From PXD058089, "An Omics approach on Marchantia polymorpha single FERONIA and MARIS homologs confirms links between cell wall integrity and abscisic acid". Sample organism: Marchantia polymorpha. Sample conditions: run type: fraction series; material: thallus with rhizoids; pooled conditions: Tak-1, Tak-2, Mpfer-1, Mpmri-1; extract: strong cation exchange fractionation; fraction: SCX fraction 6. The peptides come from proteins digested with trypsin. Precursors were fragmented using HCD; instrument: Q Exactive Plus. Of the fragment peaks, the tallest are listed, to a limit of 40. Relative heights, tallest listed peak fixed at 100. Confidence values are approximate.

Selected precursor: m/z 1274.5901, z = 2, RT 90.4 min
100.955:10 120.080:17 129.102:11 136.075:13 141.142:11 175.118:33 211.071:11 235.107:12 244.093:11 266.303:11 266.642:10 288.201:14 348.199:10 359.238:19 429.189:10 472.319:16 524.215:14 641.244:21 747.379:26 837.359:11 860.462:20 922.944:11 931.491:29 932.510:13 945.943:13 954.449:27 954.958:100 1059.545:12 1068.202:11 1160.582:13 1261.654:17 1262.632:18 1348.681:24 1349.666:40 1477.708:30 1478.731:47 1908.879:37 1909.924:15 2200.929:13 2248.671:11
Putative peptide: FSYNEPM(+15.99)SVESTTQALC(+57.02)DLALR
Est. probability: 99%
Runners-up: nothing close
Mods: oxidation on M7 and carbamidomethylation on C17
Elemental formula: C108H170N28O39S2
Calculated mass: 2547.1621 Da
Explained intensity: 46%
Cleavages seen: 14 of 21
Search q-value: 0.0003
Order taken from the database: F1-S2, Y3-E5, P6-V9, C17-D18
Fragment annotation:
y1	175.118
y2	288.201
y3	359.238
y4	472.319
y6	747.379
y7	860.462
y8	931.491
y9	1059.545
y10	1160.582
y11	1261.654
y12	1348.681
y13	1477.708
y17²⁺	954.449
b2	235.107
b5	641.244
y17-NH3²⁺	945.943
int(NE)	244.093
immonium F	120.080
immonium Y	136.075